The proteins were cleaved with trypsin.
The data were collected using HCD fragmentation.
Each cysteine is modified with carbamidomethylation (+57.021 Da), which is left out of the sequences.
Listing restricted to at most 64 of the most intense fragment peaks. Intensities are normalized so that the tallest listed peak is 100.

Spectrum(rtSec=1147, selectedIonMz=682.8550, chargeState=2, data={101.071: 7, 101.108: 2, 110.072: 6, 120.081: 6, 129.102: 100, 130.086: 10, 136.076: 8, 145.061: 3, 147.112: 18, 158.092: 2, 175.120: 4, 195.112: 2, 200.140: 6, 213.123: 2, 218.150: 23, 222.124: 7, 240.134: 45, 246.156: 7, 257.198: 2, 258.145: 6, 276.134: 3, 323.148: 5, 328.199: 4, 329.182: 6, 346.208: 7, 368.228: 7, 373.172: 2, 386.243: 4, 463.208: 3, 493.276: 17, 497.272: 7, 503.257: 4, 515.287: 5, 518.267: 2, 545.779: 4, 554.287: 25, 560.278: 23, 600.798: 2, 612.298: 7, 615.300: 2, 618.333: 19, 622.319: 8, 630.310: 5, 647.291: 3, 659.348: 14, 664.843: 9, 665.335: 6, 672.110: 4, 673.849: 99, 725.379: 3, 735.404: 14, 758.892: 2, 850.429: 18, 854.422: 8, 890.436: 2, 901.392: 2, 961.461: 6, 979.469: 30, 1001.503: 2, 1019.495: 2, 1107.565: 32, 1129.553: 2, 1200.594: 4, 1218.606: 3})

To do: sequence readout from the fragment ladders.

The precursor sits at m/z 682.8550 with charge 2+, so the neutral mass is 1363.695 Da.

y ladder, starting at 19.018 for water plus a proton, read from the C-terminus:
y1 147.112: +128.094 = K
y2 218.150: +71.038 = A
y3 346.208: +128.058 = Q
y4 493.276: +147.068 = F
y5 622.319: +129.043 = E
y6 735.404: +113.085 = L/I
y7 850.429: +115.025 = D
y8 979.469: +129.040 = E
y9 1107.565: +128.096 = K
Delta mass, final y ion to intact peptide (MH+): 257.14 = a mass that would fit E + K, or R + T

The b-ion series, read from the N-terminus, with a start of 1.007 (one proton):
b2 258.145: +257.138 = a mass that would fit E + K, or R + T
b3 386.243: +128.098 = K
b4 515.287: +129.044 = E
b5 630.310: +115.023 = D
b 1019.495: +389.185 = a gap that this step does not resolve
b 1218.606: +199.111 = a mass that would fit A + Q
MH+ - H2O - last b ion: 128.09 = K

Reading, N- to C-terminus: <257.138>KEDLEFQAK (unresolved stretches are given as masses). L stands for leucine or isoleucine, which have the same mass.

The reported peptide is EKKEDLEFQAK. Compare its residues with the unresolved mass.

EK weighs 257.138, for the gap of 257.138.
Its calculated mass is 1363.698 Da, and the precursor gives 1363.695.

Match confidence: 99%
Peak identities:
101.071  Imm-Q
101.108  Imm-K
120.081  Imm-F
129.102  y1-18
130.086  y1-17
147.112  y1
200.140  y2-18
218.150  y2
240.134  b2-18
257.198  internal KK
258.145  b2
276.134  internal FQ
328.199  y3-18
329.182  y3-17
346.208  y3
368.228  b3-18
373.172  internal KED
386.243  b3
493.276  y4
497.272  b4-18
515.287  b4
545.779  y9-17^2
554.287  y9^2
600.798  b10-18^2
612.298  b5-18
618.333  y10^2
622.319  y5
630.310  b5
673.849  precursor-18^2
725.379  b6-18
735.404  y6
850.429  y7
854.422  b7-18
961.461  y8-18
979.469  y8
1001.503  b8-18
1019.495  b8
1107.565  y9
1129.553  b9-18
1200.594  b10-18
1218.606  b10